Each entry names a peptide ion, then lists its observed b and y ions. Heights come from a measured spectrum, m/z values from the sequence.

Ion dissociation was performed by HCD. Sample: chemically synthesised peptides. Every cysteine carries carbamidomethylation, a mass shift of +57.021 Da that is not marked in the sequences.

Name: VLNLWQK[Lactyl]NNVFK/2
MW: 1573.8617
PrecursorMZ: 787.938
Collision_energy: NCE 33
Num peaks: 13
147.113 408 y1
213.160 657 b2
294.181 293 y2
327.203 932 b3
393.250 130 y3
440.287 138 b4
507.293 136 y4
621.336 352 y5
821.452 529 y6
949.510 499 y7
1135.589 999 y8
1248.674 238 y9
1362.716 299 y10

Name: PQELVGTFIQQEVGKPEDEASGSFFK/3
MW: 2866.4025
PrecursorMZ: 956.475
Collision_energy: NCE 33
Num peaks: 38
147.113 108 y1
226.119 774 b2
294.181 211 y2
355.161 820 b3
372.190 17 y7++
441.250 88 y3
468.245 625 b4
528.282 61 y4
567.314 169 b5
585.303 112 y5
607.272 54 y11++
624.335 26 b6
672.335 129 y6
725.383 45 b7
743.372 98 y7
813.886 27 y15++
872.415 137 y8
877.915 27 y16++
941.945 56 y17++
985.535 69 b9
987.442 94 y9
998.487 42 y18++
1072.021 54 y19++
1113.594 22 b10
1116.484 29 y10
1122.545 42 y20++
1142.061 30 b21++
1151.055 248 y21++
1200.589 120 y22++
1213.537 999 y11
1257.132 65 y23++
1321.653 57 y24++
1341.632 79 y12
1398.654 321 y13
1497.722 137 y14
1626.765 71 y15
1754.823 42 y16
1882.882 33 y17

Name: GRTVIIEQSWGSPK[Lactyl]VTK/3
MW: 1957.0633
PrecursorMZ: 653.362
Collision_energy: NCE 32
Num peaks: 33
147.113 224 y1
158.092 23 b3++
214.130 31 b2
248.160 116 y2
264.169 17 b5++
315.178 24 b3
320.711 72 b6++
322.703 64 y5++
347.229 146 y3
366.219 27 y6++
385.232 83 b7++
414.246 94 b4
449.261 38 b8++
487.769 40 y8++
492.777 71 b9++
527.330 619 b5
547.345 39 y4
595.314 17 y10++
640.414 561 b6
644.398 414 y5
731.430 301 y6
769.457 610 b7
772.920 31 y13++
788.451 999 y7
855.962 9 b15++
897.515 219 b8
974.531 322 y8
984.547 300 b9
1061.563 370 y9
1189.621 54 y10
1227.648 24 b11
1314.680 8 b12
1318.664 17 y11

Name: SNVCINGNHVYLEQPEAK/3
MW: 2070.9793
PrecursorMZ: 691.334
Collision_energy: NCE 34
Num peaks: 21
147.113 134 y1
202.082 999 b2
218.150 284 y2
301.151 251 b3
347.193 29 y3
444.245 586 y4
572.304 69 y5
607.314 24 y10++
664.336 27 y11++
692.846 23 y12++
701.346 97 y6
749.868 134 y13++
806.410 181 y14++
814.430 117 y7
886.425 190 y15++
935.959 52 y16++
977.494 340 y8
1076.562 173 y9
1213.621 61 y10
1384.686 41 y12
1498.729 40 y13

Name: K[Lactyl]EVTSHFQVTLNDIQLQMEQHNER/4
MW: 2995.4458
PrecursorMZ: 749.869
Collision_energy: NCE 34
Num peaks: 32
175.119 542 y1
304.162 133 y2
330.166 720 b2
377.690 173 b6++
418.204 405 y3
429.234 424 b3
472.206 186 y7++
515.254 627 b8++
536.235 73 y8++
555.263 621 y4
564.788 226 b9++
592.777 206 y9++
615.312 230 b10++
656.807 72 y10++
671.854 89 b11++
683.322 604 y5
713.349 127 y11++
754.373 148 b6
770.862 112 y12++
786.389 541 b13++
812.365 783 y6
827.884 151 y13++
884.426 116 y14++
901.441 292 b7
934.950 201 y15++
943.405 979 y7
984.484 82 y16++
1029.500 443 b8
1071.464 999 y8
1128.568 463 b9
1184.548 902 y9
1312.606 534 y10

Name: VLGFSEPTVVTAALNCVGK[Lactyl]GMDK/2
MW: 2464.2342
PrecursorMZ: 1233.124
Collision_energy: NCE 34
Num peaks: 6
213.160 420 b2
270.181 398 b3
450.202 439 y4
650.318 259 y5
707.339 999 y6
806.408 245 y7

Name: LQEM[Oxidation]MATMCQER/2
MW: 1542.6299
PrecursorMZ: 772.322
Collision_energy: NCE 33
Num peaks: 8
175.119 676 y1
242.150 999 b2
304.162 132 y2
371.193 568 b3
432.220 243 y3
518.228 138 b4
649.268 56 b5
723.291 56 y5

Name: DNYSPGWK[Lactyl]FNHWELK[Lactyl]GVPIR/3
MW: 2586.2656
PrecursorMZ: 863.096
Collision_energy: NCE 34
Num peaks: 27
175.119 214 y1
230.077 999 b2
271.176 11 y5++
288.203 13 y2
371.235 16 y6++
385.256 388 y3
393.140 223 b3
480.173 82 b4
484.324 45 y4
541.346 331 y5
653.867 52 y10++
710.888 29 y11++
741.462 176 y6
784.423 38 y12++
854.546 237 y7
884.481 180 y13++
977.520 100 y14++
983.588 295 y8
1006.031 159 y15++
1054.557 782 y16++
1098.073 160 y17++
1169.668 386 y9
1179.605 26 y18++
1306.727 203 y10
1420.770 191 y11
1567.838 203 y12
1767.954 50 y13

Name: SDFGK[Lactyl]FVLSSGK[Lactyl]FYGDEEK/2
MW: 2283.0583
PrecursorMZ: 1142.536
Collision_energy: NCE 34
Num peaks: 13
147.113 348 y1
276.155 335 y2
520.225 259 y4
577.246 999 y5
607.272 456 b5
740.310 868 y6
754.341 249 b6
887.378 792 y7
1144.516 270 y9
1231.548 551 y10
1318.580 956 y11
1431.664 648 y12
1530.732 351 y13